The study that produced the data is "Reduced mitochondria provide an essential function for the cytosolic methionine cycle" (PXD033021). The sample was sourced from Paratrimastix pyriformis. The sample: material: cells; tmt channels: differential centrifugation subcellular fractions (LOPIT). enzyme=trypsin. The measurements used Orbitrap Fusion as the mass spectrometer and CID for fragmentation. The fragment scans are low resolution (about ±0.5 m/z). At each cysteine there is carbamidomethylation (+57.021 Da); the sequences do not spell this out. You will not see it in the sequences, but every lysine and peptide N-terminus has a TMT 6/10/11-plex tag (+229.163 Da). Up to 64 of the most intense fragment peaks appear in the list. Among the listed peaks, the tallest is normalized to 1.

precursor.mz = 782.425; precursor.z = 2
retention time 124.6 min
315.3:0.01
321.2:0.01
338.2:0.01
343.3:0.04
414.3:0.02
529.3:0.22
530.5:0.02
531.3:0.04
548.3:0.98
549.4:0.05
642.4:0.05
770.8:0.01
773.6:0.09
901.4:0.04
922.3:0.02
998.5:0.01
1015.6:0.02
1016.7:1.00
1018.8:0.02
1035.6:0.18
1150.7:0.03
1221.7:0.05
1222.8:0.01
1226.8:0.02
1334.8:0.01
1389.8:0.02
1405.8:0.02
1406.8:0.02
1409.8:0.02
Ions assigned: y2 338.2, y4 548.3, y7 922.3, y8 1035.6, y9 1150.7, y10 1221.7, b1 343.3, b2 414.3, b3 529.3, b4 642.4, b6 901.4, b7 1016.7, b9 1226.8, b10 1389.8, y4-NH3 531.3, b7-H2O 998.5, a1 315.3, y4 13C 549.4, y10 13C 1222.8
Leading candidate: LADLMQDPIYR (firm, 99%)
Modifications: only the fixed ones
Theoretical neutral mass: 1562.8330 Da
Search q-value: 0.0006
Protein match: Calcium/proton exchanger (PAPYR_4521, A0ABQ8UKY3)
Position in protein: 575-585
Taxon: Paratrimastix pyriformis
Measured neutral mass: 1562.835 Da